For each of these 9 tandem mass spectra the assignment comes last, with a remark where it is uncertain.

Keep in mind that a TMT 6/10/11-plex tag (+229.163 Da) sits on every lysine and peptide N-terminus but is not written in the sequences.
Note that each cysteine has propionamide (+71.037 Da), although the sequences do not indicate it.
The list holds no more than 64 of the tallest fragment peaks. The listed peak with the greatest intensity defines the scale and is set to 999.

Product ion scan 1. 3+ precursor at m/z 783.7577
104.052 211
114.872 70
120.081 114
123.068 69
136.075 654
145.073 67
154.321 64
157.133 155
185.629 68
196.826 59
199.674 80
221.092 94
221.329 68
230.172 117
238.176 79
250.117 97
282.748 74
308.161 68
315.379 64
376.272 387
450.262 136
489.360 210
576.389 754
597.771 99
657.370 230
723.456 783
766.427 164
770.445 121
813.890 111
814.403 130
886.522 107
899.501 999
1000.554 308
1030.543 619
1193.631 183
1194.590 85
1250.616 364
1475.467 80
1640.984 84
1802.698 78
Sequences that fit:
1. IAQDLEMYGVNYFSIK | very high, 99%
PTMs: only the fixed ones
Share of listed intensity explained: 72%
Protein match: Moesin (Msn, P26041)
Residues: 194-209
Neutral mass: 2348.251 Da
Fragment annotation:
104.052 211 imm(M)
114.872 70 ?
120.081 114 imm(F)
123.068 69 ?
136.075 654 imm(Y)
145.073 67 ?
154.321 64 ?
157.133 155 ?
185.629 68 ?
196.826 59 ?
199.674 80 ?
221.092 94 int YG
221.329 68 ?
230.172 117 ?
238.176 79 ?
250.117 97 ?
282.748 74 ?
308.161 68 ?
315.379 64 ?
376.272 387 y1
450.262 136 ?
489.360 210 y2
576.389 754 y3
597.771 99 ?
657.370 230 b4
723.456 783 y4
766.427 164 ?
770.445 121 b5
813.890 111 ?
814.403 130 ?
886.522 107 y5
899.501 999 b6
1000.554 308 y6
1030.543 619 b7
1193.631 183 ?
1194.590 85 ?
1250.616 364 b9
1475.467 80 ?
1640.984 84 ?
1802.698 78 ?

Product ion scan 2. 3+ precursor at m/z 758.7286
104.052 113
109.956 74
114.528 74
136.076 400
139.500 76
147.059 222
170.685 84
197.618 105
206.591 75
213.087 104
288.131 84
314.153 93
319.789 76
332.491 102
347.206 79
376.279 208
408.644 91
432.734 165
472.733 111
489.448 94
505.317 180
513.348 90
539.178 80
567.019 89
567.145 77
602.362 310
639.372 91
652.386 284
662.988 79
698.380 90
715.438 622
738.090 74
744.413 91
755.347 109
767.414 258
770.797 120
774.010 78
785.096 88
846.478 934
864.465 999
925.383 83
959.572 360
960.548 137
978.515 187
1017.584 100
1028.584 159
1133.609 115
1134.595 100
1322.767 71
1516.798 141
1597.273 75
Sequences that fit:
1. MQLIMLCYNPDFEK | very high, 99%
PTMs: only the fixed ones
Share of listed intensity explained: 60%
Protein match: Glutathione S-transferase Mu 1 (Gstm1, P10649)
Residues: 109-122
Neutral mass: 2273.164 Da
Fragment annotation:
104.052 113 imm(M)
109.956 74 ?
114.528 74 ?
136.076 400 imm(Y)
139.500 76 ?
147.059 222 ?
170.685 84 ?
197.618 105 ?
206.591 75 ?
213.087 104 int PD
288.131 84 ?
314.153 93 ?
319.789 76 ?
332.491 102 ?
347.206 79 ?
376.279 208 y1
408.644 91 ?
432.734 165 y5²⁺
472.733 111 ?
489.448 94 ?
505.317 180 y2
513.348 90 ?
539.178 80 ?
567.019 89 ?
567.145 77 ?
602.362 310 b3
639.372 91 ?
652.386 284 y3
662.988 79 ?
698.380 90 ?
715.438 622 b4
738.090 74 ?
744.413 91 ?
755.347 109 ?
767.414 258 y4
770.797 120 ?
774.010 78 ?
785.096 88 ?
846.478 934 b5
864.465 999 y5
925.383 83 ?
959.572 360 b6
960.548 137 ?
978.515 187 y6
1017.584 100 ?
1028.584 159 ?
1133.609 115 b7
1134.595 100 ?
1322.767 71 ?
1516.798 141 ?
1597.273 75 ?

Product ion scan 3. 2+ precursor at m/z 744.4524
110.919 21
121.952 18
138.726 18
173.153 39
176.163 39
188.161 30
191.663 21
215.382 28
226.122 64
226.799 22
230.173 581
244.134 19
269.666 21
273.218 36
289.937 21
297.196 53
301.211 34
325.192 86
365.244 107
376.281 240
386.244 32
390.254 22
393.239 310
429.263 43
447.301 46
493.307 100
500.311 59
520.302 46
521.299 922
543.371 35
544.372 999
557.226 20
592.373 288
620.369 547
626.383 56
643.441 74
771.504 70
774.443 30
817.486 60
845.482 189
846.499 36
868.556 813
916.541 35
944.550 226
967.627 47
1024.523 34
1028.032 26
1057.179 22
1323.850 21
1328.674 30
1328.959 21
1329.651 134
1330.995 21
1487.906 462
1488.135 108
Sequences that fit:
1. YQVPGAVPAK | very high, 99%
PTMs: only the fixed ones
Share of listed intensity explained: 77%
Protein match: Phospholipase D1 (Pld1, Q9Z280)
Residues: 732-741
Neutral mass: 1486.890 Da
Fragment annotation:
110.919 21 ?
121.952 18 ?
138.726 18 ?
173.153 39 ?
176.163 39 ?
188.161 30 ?
191.663 21 ?
215.382 28 ?
226.122 64 int PGA
226.799 22 ?
230.173 581 whole tag
244.134 19 ?
269.666 21 ?
273.218 36 ?
289.937 21 ?
297.196 53 ?
301.211 34 ?
325.192 86 int QVP
365.244 107 a1
376.281 240 y1
386.244 32 ?
390.254 22 ?
393.239 310 b1
429.263 43 ?
447.301 46 ?
493.307 100 a2
500.311 59 ?
520.302 46 ?
521.299 922 b2
543.371 35 ?
544.372 999 y3
557.226 20 ?
592.373 288 a3
620.369 547 b3
626.383 56 ?
643.441 74 y4
771.504 70 y6
774.443 30 b5
817.486 60 a6
845.482 189 b6
846.499 36 ?
868.556 813 y7
916.541 35 ?
944.550 226 b7
967.627 47 y8
1024.523 34 ?
1028.032 26 ?
1057.179 22 ?
1323.850 21 ?
1328.674 30 ?
1328.959 21 ?
1329.651 134 ?
1330.995 21 ?
1487.906 462 ?
1488.135 108 ?

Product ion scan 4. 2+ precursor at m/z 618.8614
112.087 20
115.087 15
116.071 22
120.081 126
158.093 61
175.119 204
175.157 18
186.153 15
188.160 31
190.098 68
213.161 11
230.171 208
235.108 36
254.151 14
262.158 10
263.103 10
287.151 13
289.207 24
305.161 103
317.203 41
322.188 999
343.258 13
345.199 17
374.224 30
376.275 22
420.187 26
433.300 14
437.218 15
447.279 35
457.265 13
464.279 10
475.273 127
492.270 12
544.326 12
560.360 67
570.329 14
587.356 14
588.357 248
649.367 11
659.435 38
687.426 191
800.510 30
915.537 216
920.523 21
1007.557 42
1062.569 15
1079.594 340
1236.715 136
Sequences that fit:
1. SGTLVIDFR | very high, 99%
PTMs: only the fixed ones
Share of listed intensity explained: 81%
Protein match: Neurofascin (Nfasc, Q810U3)
Residues: 96-104
Neutral mass: 1235.708 Da
Fragment annotation:
112.087 20 imm(R-NH3)
115.087 15 ?
116.071 22 ?
120.081 126 imm(F)
158.093 61 y1-NH3
175.119 204 y1
175.157 18 ?
186.153 15 ?
188.160 31 ?
190.098 68 ?
213.161 11 int LV
230.171 208 whole tag
235.108 36 int DF-CO
254.151 14 ?
262.158 10 ?
263.103 10 int DF
287.151 13 ?
289.207 24 a1
305.161 103 y2-NH3
317.203 41 b1
322.188 999 y2
343.258 13 ?
345.199 17 ?
374.224 30 b2
376.275 22 ?
420.187 26 y3-NH3
433.300 14 ?
437.218 15 y3
447.279 35 a3
457.265 13 b3-H2O
464.279 10 ?
475.273 127 b3
492.270 12 ?
544.326 12 ?
560.360 67 a4
570.329 14 ?
587.356 14 ?
588.357 248 b4
649.367 11 y5
659.435 38 a5
687.426 191 b5
800.510 30 b6
915.537 216 b7
920.523 21 y8
1007.557 42 ?
1062.569 15 ?
1079.594 340 ?
1236.715 136 parent

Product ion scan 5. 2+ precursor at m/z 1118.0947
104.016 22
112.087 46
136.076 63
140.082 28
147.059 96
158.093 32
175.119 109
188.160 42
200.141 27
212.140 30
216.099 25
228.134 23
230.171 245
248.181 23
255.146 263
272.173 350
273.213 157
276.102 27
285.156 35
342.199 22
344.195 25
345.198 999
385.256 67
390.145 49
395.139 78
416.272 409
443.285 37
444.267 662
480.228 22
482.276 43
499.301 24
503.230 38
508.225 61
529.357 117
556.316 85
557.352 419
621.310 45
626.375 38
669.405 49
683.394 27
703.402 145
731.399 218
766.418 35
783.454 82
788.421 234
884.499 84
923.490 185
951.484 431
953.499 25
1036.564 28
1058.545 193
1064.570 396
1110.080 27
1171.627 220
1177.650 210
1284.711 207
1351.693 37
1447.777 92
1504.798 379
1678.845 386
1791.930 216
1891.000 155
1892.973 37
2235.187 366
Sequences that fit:
1. DVLCGYLLCTNIGNIPR | very high, 99%
PTMs: only the fixed ones
Share of listed intensity explained: 92%
Protein match: Disintegrin and metalloproteinase domain-containing protein 22 (Adam22, Q9R1V6)
Residues: 595-611
Neutral mass: 2234.175 Da
Fragment annotation:
104.016 22 ?
112.087 46 imm(R-NH3)
136.076 63 imm(Y)
140.082 28 ?
147.059 96 ?
158.093 32 y1-NH3
175.119 109 y1
188.160 42 ?
200.141 27 int NI-CO
212.140 30 ?
216.099 25 int TN
228.134 23 int NI
230.171 245 whole tag
248.181 23 ?
255.146 263 y2-NH3
272.173 350 y2
273.213 157 ?
276.102 27 int CT
285.156 35 int NIG
342.199 22 ?
344.195 25 ?
345.198 999 b1
385.256 67 y3
390.145 49 int CTN
395.139 78 int CGY
416.272 409 a2
443.285 37 ?
444.267 662 b2
480.228 22 ?
482.276 43 y4-NH3
499.301 24 y4
503.230 38 int LCTN
508.225 61 int LCGY
529.357 117 a3
556.316 85 y5
557.352 419 b3
621.310 45 ?
626.375 38 ?
669.405 49 y6
683.394 27 ?
703.402 145 a4
731.399 218 b4
766.418 35 y7-NH3
783.454 82 y7
788.421 234 b5
884.499 84 y8
923.490 185 a6
951.484 431 b6
953.499 25 ?
1036.564 28 ?
1058.545 193 y9
1064.570 396 b7
1110.080 27 ?
1171.627 220 y10
1177.650 210 b8
1284.711 207 y11
1351.693 37 b9
1447.777 92 y12
1504.798 379 y13
1678.845 386 y14
1791.930 216 y15
1891.000 155 y16
1892.973 37 ?
2235.187 366 parent

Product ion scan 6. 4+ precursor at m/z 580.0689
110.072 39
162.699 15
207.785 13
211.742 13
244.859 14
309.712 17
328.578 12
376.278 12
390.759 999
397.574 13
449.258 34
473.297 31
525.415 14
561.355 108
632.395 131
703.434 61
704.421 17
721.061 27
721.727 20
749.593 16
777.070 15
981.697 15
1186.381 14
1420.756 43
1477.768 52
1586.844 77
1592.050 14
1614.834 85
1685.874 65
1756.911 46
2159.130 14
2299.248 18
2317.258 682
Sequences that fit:
1. ATKADSVCDGHAAGQK | high, 90%
PTMs: only the fixed ones
Share of listed intensity explained: 53%
Protein match: Breast carcinoma-amplified sequence 1 homolog (Bcas1, Q80YN3)
Residues: 311-326
Neutral mass: 2316.246 Da
Fragment annotation:
110.072 39 imm(H)
162.699 15 ?
207.785 13 ?
211.742 13 ?
244.859 14 ?
309.712 17 ?
328.578 12 ?
376.278 12 y1
390.759 999 ?
397.574 13 ?
449.258 34 y7²⁺
473.297 31 b5²⁺
525.415 14 ?
561.355 108 y3
632.395 131 y4
703.434 61 y5
704.421 17 ?
721.061 27 ?
721.727 20 ?
749.593 16 ?
777.070 15 ?
981.697 15 ?
1186.381 14 ?
1420.756 43 b9
1477.768 52 b10
1586.844 77 a11
1592.050 14 ?
1614.834 85 b11
1685.874 65 b12
1756.911 46 b13
2159.130 14 ?
2299.248 18 ?
2317.258 682 parent

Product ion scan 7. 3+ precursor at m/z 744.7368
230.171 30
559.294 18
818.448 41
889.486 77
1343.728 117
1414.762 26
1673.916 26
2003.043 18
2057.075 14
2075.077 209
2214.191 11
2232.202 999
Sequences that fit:
1. AEEPSKAGDAPSEEK | low, 60%
Neutral mass: 2231.189 Da
Fragment annotation:
230.171 30 whole tag
559.294 18 b3
818.448 41 y5
889.486 77 y6
1343.728 117 b9
1414.762 26 b10
1673.916 26 y12
2003.043 18 ?
2057.075 14 ?
2075.077 209 ?
2214.191 11 ?
2232.202 999 parent

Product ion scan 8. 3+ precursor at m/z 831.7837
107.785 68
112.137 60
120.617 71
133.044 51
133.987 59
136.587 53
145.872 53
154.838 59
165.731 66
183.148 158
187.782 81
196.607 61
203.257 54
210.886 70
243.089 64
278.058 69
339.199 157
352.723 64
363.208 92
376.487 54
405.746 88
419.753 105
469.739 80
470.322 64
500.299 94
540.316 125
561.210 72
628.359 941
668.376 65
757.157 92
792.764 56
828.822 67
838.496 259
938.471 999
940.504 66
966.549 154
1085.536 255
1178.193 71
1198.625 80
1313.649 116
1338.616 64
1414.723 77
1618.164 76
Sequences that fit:
1. AQAQPIQLTDLFPGMTYTLR | high, 90%
PTMs: only the fixed ones
Share of listed intensity explained: 57%
Protein match: Neurofascin (Nfasc, Q810U3)
Residues: 1057-1076
Neutral mass: 2492.329 Da
Fragment annotation:
107.785 68 ?
112.137 60 ?
120.617 71 ?
133.044 51 ?
133.987 59 ?
136.587 53 ?
145.872 53 ?
154.838 59 ?
165.731 66 ?
183.148 158 ?
187.782 81 ?
196.607 61 ?
203.257 54 ?
210.886 70 ?
243.089 64 ?
278.058 69 ?
339.199 157 int QPI
352.723 64 ?
363.208 92 ?
376.487 54 ?
405.746 88 ?
419.753 105 ?
469.739 80 y8²⁺
470.322 64 ?
500.299 94 b3
540.316 125 ?
561.210 72 ?
628.359 941 b4
668.376 65 ?
757.157 92 ?
792.764 56 ?
828.822 67 ?
838.496 259 b6
938.471 999 y8
940.504 66 ?
966.549 154 b7
1085.536 255 y9
1178.193 71 ?
1198.625 80 y10
1313.649 116 y11
1338.616 64 ?
1414.723 77 ?
1618.164 76 ?

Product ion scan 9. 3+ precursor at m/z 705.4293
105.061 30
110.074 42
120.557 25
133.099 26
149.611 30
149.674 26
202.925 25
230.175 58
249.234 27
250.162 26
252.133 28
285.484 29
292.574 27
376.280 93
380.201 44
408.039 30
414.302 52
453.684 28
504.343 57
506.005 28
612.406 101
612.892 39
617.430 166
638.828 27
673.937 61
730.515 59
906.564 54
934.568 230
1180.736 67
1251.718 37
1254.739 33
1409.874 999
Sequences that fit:
1. ALPTPPGAPGPQAILQK | high, 90%
PTMs: only the fixed ones
Share of listed intensity explained: 36%
Protein match: WAS/WASL-interacting protein family member 3 (Wipf3, P0C7L0)
Residues: 354-370
Neutral mass: 2113.266 Da
Fragment annotation:
105.061 30 ?
110.074 42 ?
120.557 25 ?
133.099 26 ?
149.611 30 ?
149.674 26 ?
202.925 25 ?
230.175 58 whole tag
249.234 27 ?
250.162 26 ?
252.133 28 ?
285.484 29 ?
292.574 27 ?
376.280 93 y1
380.201 44 int PGPQ
408.039 30 ?
414.302 52 b2
453.684 28 ?
504.343 57 y2
506.005 28 ?
612.406 101 b4
612.892 39 ?
617.430 166 y3
638.828 27 ?
673.937 61 ?
730.515 59 y4
906.564 54 ?
934.568 230 b8
1180.736 67 y9
1251.718 37 ?
1254.739 33 ?
1409.874 999 ?

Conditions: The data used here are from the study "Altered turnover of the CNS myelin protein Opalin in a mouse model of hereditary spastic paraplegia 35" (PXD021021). The biological material was derived from Mus musculus. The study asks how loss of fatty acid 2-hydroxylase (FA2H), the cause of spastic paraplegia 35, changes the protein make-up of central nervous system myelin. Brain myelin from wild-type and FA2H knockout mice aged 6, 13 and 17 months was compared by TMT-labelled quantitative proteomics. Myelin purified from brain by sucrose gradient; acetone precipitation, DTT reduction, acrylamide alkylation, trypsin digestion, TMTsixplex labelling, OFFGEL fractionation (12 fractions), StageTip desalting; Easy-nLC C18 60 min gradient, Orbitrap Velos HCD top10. Proteins were subjected to digestion with trypsin. Mass spectrometer used: LTQ Orbitrap Velos. The peak lists were processed by MaxQuant, which moves fragments of known charge to their 1+ m/z.